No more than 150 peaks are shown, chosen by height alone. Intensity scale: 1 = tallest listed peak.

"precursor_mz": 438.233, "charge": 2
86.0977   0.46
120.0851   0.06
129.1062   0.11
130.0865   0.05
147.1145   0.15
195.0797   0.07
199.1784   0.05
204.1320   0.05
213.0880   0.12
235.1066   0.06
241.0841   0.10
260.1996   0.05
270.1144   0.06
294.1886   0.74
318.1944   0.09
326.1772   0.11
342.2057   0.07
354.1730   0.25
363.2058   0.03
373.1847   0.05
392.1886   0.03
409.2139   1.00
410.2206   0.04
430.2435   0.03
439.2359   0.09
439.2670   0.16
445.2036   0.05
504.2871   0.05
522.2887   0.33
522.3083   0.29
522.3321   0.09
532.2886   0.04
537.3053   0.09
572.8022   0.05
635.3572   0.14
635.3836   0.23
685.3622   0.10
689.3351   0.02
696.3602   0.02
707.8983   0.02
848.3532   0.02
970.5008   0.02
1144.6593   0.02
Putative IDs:
  [Gln->pyro-Glu]-QELIDFK	50%
  [Gln->pyro-Glu]-QELLDFK	50%
The I/L forms fit the peaks equally well.
Annotated peaks, taking the likeliest candidate: y3 = 409.2139 | y2 = 294.1886 | imm(L/I) = 86.0977 | b3 = 354.1730 | y5 = 635.3836 | y1 = 147.1145 | a2 = 213.0880 | a3 = 326.1772 | b2 = 241.0841 | y5 2+ = 318.1944 | LID internal = 342.2057 | imm(F) = 120.0851 | y1-NH3 = 130.0865 | y4-H2O = 504.2871 | y3 isotope = 410.2206 | y3-NH3 = 392.1886

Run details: The analysed material came from Homo sapiens. enzyme=trypsin. Tandem mass spectra were obtained on TripleTOF 5600.